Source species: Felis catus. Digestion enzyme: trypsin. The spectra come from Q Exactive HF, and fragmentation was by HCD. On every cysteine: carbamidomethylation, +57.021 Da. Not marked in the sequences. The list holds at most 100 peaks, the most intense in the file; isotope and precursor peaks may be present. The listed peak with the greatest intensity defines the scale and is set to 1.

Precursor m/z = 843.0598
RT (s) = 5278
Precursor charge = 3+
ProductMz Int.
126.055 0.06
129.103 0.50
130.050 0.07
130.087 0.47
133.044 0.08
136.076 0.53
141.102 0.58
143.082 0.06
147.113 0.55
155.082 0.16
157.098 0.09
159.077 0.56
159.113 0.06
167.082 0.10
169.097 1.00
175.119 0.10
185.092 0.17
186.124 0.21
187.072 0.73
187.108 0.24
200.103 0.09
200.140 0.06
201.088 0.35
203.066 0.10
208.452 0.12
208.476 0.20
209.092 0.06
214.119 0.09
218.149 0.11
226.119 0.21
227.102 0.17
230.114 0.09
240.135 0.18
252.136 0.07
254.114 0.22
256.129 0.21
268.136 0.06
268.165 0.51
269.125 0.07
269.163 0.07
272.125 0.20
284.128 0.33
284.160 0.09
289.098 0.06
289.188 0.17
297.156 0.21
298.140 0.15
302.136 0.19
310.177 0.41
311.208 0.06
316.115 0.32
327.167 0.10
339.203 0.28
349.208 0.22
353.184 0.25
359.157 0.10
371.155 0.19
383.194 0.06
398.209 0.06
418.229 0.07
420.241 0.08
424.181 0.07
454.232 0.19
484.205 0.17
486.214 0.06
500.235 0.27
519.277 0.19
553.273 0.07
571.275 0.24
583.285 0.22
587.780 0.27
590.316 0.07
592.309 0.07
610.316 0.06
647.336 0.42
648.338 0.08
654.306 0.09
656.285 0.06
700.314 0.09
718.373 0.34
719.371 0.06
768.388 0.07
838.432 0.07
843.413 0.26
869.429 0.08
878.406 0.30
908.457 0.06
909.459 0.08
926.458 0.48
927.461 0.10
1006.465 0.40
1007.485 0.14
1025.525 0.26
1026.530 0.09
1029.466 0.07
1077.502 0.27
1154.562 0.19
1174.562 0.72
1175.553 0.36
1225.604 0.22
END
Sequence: DAEPAVAPSSVEAEPAGACAGATEAAK, probability 0.99
Mods: only the fixed ones | Chemical formula: C104H167N29O42S | Precursor error: +1.2 ppm | Explained intensity: 48% | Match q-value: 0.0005 | Observed mass: 2526.158 Da | Residues the ladder does not order: D1-A2, P4-A5, V6-A7, P8-E14, G17-A18
Peak annotations: 129.103 is y(1)-18, 130.087 is y(1)-17, 133.044 is C(cam) immonium, 147.113 is y(1), 159.077 is a(2), 187.072 is b(2), 200.103 is internal-AGA, 200.140 is y(2)-18, 218.149 is y(2), 226.119 is internal-PAG, 230.114 is internal-GAT, 254.114 is internal-PSS-18, 256.129 is internal-APS, 268.165 is internal-PAV, 272.125 is internal-PSS, 289.098 is internal-GAC, 289.188 is y(3), 297.156 is internal-PAGA, 298.140 is internal-AEP, 316.115 is b(3), 339.203 is internal-PAVA, 359.157 is internal-GATE, 418.229 is y(4), 484.205 is b(5), 500.235 is internal-PSSVE, 519.277 is y(5), 571.275 is internal-PSSVEA, 587.780 is y(13)^2+, 590.316 is y(6), 647.336 is y(7), 648.338 is y(7) iso1, 654.306 is b(7), 718.373 is y(8), 719.371 is y(8) iso1, 878.406 is y(9), 1006.465 is y(11), 1077.502 is y(12), 1174.562 is y(13)
Another precursor seems to contribute: DSVSAAEVGTGQYATTK/2 at m/z 842.91, with 203.066 is b(2), 302.136 is b(3), 349.208 is y(3), 768.388 is y(7), 926.458 is y(9), 1025.525 is y(10), 1225.604 is y(12)